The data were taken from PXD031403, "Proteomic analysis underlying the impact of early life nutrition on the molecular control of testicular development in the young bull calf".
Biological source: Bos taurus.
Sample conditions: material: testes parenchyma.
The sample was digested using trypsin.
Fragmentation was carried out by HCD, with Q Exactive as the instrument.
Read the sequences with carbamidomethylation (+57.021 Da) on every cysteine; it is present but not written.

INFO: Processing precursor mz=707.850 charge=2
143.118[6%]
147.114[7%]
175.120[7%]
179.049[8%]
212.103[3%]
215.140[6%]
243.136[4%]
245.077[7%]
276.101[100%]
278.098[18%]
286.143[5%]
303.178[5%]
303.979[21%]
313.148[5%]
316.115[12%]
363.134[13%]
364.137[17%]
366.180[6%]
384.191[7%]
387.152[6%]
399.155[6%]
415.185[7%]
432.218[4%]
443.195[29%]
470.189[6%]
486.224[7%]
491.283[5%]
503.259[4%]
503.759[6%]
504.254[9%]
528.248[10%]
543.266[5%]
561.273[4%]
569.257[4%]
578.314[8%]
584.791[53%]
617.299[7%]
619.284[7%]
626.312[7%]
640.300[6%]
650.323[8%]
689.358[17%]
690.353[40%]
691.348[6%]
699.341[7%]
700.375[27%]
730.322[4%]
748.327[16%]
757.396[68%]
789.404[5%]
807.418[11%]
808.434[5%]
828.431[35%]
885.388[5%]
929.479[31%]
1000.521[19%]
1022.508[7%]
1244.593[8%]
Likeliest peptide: VADEATAGPTAQQR
Estimated confidence: 0.99
Modifications: none; Matched intensity: 34%; Cleavages seen: 9 of 13; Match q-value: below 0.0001; Source protein: KIAA1671 (KIAA1671, E1BC55); Protein positions: 299-312; Species: Bos taurus; Residues whose order the peaks leave open: V1-A2, P9-Q12
Fragment assignments: 143.12 is a2, 175.12 is y1, 286.14 is b3, 303.18 is y2, 316.12 is int. ADE, 387.15 is int. ADEA, 415.19 is b4, 486.22 is b5, 569.26 is b6-18, 640.30 is b7-18, 699.34 is precursor-17^2, 700.38 is y6, 757.40 is y7, 828.43 is y8, 929.48 is y9, 1000.52 is y10, 1244.59 is y12